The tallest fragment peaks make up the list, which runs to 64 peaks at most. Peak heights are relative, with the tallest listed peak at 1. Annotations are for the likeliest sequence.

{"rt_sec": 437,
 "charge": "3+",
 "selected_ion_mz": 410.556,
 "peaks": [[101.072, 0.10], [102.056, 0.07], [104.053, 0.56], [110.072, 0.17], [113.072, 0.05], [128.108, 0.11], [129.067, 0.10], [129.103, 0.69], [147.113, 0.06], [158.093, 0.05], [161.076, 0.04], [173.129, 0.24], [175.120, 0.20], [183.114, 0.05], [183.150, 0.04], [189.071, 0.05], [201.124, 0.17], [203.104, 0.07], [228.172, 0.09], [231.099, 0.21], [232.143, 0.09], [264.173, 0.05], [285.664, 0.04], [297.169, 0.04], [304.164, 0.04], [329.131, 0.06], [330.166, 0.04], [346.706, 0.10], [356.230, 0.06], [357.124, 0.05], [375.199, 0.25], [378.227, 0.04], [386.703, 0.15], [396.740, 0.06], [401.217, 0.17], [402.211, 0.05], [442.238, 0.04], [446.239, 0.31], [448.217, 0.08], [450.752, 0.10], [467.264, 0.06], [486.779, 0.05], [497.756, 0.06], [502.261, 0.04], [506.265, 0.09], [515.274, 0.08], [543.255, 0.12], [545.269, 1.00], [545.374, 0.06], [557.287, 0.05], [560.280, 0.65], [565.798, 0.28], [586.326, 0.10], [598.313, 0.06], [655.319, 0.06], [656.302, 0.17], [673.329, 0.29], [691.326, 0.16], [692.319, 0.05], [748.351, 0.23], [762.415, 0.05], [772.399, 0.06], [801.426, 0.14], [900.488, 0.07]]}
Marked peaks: y1 175.120, y2 232.143, y4 448.217, y5 545.269, y6 673.329, y7 801.426, y7²⁺ 401.217, y8 900.488, y8²⁺ 450.752, y9²⁺ 515.274, y10²⁺ 565.798, b2 201.124, b3 330.166, y1-NH3 158.093, y6-H2O 655.319, y6-NH3 656.302, y8-NH3²⁺ 442.238, y9-H2O²⁺ 506.265, y10-NH3²⁺ 557.287, b2-H2O 183.114, a2 173.129, internal VKQ 356.230, imm(Q) 101.072, imm(E) 102.056
Candidates, best first:
1. VTEVKQPSEGR (confidence 99%)
Mods: none
Molecular formula: C51H88N16O19
Monoisotopic mass: 1228.6412 Da
Explained intensity: 41%
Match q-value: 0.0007
Source protein: Iron only hydrogenase large subunit, C-terminal domain (SAMN02745219_01256, A0A1M6EN10)
Neutral mass: 1228.646 Da
Apparently also in the isolation window: AGMNAAER, 2+, precursor 410.19. Ions: b2 129.067, y2 304.164, y3 375.199, y4 446.239, y5 560.280, y6 691.326

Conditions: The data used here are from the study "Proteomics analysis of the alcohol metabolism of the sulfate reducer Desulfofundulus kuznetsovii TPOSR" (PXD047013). Taxonomy: Desulfofundulus sp. TPOSR. Sample details: strain: TPOSR (DSM 110707); genome: GCF_011393055.1; material: cells; treatment: methanol (20 mM) as electron donor; time: mid-exponential phase. Proteolytic enzyme: trypsin. Mass spectrometer Orbitrap Exploris 480, fragmentation HCD.